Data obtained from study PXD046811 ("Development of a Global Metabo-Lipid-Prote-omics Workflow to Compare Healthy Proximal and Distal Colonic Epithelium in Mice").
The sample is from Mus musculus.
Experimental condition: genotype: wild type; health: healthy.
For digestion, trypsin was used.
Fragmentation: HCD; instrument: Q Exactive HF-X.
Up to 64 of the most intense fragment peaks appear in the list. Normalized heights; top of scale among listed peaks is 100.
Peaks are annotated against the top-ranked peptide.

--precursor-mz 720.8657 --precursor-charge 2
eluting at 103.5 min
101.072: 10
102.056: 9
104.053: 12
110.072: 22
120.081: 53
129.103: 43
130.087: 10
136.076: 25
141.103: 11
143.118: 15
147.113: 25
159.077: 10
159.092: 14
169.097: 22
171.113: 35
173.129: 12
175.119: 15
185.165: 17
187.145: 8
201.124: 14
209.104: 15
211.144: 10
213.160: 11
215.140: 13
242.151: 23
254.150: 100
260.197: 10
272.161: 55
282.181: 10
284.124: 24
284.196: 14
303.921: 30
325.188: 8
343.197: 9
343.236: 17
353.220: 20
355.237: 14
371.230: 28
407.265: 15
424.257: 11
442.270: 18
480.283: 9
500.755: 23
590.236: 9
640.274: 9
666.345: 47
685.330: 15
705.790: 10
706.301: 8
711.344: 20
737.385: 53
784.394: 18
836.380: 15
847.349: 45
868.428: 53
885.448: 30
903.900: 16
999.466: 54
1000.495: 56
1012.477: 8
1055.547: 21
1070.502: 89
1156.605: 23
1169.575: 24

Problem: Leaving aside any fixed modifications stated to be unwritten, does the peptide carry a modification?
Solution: Nope.

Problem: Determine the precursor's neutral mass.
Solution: The value is 1439.717 Da, the product of (m/z − 1.00728) and 2.

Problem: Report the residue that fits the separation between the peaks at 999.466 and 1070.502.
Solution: With a residue mass of 71.037, alanine (A) matches the gap of 71.036.

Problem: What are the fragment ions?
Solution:
| m/z | ion |
|---|---|
| 104.053 | Imm-M |
| 120.081 | Imm-F |
| 129.103 | y1-18 |
| 130.087 | y1-17 |
| 147.113 | y1 |
| 159.077 | b2 |
| 173.129 | internal SL-28 |
| 185.165 | internal LV-28 |
| 201.124 | internal SL |
| 213.160 | internal LV |
| 254.150 | b3-18 |
| 260.197 | y2 |
| 272.161 | b3 |
| 343.236 | a4 |
| 353.220 | b4-18 |
| 371.230 | b4 |
| 407.265 | y3 |
| 424.257 | b5-18 |
| 442.270 | b5 |
| 666.345 | y6 |
| 737.385 | y7 |
| 868.428 | y8 |
| 999.466 | y9 |
| 1070.502 | y10 |
| 1169.575 | y11 |

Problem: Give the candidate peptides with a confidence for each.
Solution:
- ASLVAMMAGSDFIK - confident, 99%
Looks chimeric with: VALTGLTVAEYFR [z=2] - b2 171.113, y1 175.119, b3 284.196, y5 685.330, y7 885.448, y10 1156.605